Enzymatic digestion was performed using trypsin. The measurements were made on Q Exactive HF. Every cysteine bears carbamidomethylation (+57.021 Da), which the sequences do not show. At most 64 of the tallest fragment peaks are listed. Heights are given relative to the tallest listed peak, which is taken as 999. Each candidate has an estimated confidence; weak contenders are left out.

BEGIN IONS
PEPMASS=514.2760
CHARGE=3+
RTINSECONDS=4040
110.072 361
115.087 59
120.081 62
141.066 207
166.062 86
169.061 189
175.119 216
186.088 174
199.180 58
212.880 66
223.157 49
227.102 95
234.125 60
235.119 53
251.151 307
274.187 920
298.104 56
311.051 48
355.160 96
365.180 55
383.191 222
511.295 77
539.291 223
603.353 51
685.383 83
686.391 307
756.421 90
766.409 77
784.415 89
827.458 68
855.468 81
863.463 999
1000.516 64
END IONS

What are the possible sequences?
1. ANEILHPYTLDVR, probability 99%

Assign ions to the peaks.
175.119 (y1) | 274.187 (y2) | 766.409 (y6) | 863.463 (y7) | 1000.516 (y8) | 186.088 (b2) | 169.061 (b2-NH3) | 298.104 (b3-NH3) | 223.157 (internal LH-CO) | 235.119 (internal HP) | 251.151 (internal LH) | 110.072 (immonium H)

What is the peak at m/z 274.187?
At m/z 274.187: y2, corresponding to the last 2 residues (VR), charge 1+.

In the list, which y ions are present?
y1, y2, y6, y7 and y8.